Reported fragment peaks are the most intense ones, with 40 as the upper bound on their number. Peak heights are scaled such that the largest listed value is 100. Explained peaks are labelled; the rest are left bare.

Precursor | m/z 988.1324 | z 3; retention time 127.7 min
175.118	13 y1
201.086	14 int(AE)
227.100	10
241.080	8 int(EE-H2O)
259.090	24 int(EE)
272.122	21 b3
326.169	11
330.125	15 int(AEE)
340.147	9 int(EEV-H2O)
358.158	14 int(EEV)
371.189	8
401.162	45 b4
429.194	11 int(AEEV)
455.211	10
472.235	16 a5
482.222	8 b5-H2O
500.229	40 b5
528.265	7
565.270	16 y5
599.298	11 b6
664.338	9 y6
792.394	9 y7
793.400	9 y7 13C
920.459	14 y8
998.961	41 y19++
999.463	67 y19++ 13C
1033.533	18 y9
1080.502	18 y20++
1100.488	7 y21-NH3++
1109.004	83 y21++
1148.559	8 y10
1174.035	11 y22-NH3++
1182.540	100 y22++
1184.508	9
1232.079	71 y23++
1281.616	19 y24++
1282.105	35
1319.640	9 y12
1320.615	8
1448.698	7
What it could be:
- AAEEVVFGYPEVTTGAGNDLQQVTSMAR and a sodium ion in place of a proton (+21.982 Da), position not fixed by the fragments - 0.90

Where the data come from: The peptides come from proteins digested with trypsin. The peptide ions were fragmented by HCD; the mass spectrometer was Q Exactive.